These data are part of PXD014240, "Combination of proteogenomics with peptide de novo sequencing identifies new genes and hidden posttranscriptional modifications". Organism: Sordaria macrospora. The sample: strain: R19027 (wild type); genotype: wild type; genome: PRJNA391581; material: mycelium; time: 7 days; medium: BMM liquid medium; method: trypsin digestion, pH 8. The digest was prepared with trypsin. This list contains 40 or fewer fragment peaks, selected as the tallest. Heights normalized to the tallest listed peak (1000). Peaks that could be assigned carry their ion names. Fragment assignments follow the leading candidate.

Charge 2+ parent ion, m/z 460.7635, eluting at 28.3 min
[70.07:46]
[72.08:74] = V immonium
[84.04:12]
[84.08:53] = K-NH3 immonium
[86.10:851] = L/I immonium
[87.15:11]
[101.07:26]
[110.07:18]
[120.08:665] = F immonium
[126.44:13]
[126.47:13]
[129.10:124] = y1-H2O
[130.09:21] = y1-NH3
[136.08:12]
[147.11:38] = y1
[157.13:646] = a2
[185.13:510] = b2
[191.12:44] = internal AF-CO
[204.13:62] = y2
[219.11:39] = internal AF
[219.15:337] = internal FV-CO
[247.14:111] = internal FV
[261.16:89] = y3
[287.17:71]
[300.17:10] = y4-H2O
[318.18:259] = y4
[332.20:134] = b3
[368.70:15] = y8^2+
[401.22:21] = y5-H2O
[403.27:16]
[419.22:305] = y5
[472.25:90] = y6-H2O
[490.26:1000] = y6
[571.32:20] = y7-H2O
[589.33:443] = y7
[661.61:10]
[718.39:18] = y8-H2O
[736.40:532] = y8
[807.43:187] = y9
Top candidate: LAFVATGGGK
Confidence in the match: confident, 99%
Formula: C42H69N11O12; Explained intensity: 96%; Cleavages seen: 9 of 9; Order taken from the database: none